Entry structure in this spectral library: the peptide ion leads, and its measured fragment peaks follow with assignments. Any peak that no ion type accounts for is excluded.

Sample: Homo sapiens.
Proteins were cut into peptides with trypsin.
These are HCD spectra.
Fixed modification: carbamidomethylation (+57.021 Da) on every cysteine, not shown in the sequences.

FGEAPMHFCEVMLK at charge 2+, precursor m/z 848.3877
[120.08, 499] = imm F,
[129.10, 460] = y1-H2O,
[130.09, 302] = y1-NH3,
[147.11, 586] = y1,
[177.10, 84] = a2,
[187.07, 80] = int(GE),
[201.09, 242] = int(EA),
[205.10, 389] = b2,
[229.12, 204] = int(EV),
[242.19, 69] = y2-H2O,
[258.11, 362] = int(GEA),
[260.20, 542] = y2,
[334.14, 680] = b3,
[366.16, 82] = int(PMH),
[391.24, 299] = y3,
[405.17, 333] = b4,
[490.31, 160] = y4,
[532.26, 248] = y8^2,
[603.74, 85] = b10^2,
[604.24, 93] = b10^2+i,
[646.30, 999] = y10^2,
[653.27, 200] = b11^2,
[681.82, 490] = y11^2,
[746.35, 170] = y12^2,
[770.32, 181] = b7,
[779.37, 224] = y6,
[802.30, 217] = int(PMHFCE),
[917.40, 199] = b8,
[926.45, 379] = y7,
[1063.51, 382] = y8,
[1194.54, 71] = y9,
[1206.47, 215] = b10,
[1291.60, 894] = y10,
[1305.55, 320] = b11,
[1436.58, 464] = b12,
[1549.66, 151] = b13
P(correct): 0.99

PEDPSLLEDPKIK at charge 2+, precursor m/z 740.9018
[129.10, 297] = y1-H2O,
[130.09, 24] = y1-NH3,
[147.11, 33] = y1,
[185.09, 37] = int(PS),
[199.11, 314] = a2,
[213.09, 21] = int(DP),
[226.16, 228] = int(PK),
[227.10, 352] = b2,
[260.20, 121] = y2,
[280.17, 33] = int(PSL-H2O),
[282.11, 31] = int(DPS-H2O),
[298.18, 87] = int(PSL),
[300.12, 22] = int(DPS),
[339.24, 155] = int(PKI),
[341.18, 35] = int(DPK),
[342.13, 999] = b3,
[411.26, 65] = int(PSLL),
[439.19, 25] = b4,
[467.34, 24] = y4-H2O,
[485.35, 951] = y4,
[508.21, 26] = b5-H2O,
[526.22, 29] = b5,
[540.31, 26] = int(PSLLE),
[570.34, 189] = y10^2,
[600.38, 104] = y5,
[619.34, 22] = y11-NH3^2,
[621.29, 34] = b6-H2O,
[627.86, 93] = y11^2,
[639.30, 144] = b6,
[655.33, 166] = int(PSLLED),
[729.42, 130] = y6,
[752.39, 83] = b7,
[842.50, 218] = y7,
[881.44, 41] = b8,
[955.59, 84] = y8,
[996.46, 290] = b9,
[1042.62, 128] = y9,
[1139.67, 662] = y10,
[1254.69, 257] = y11
P(correct): 0.99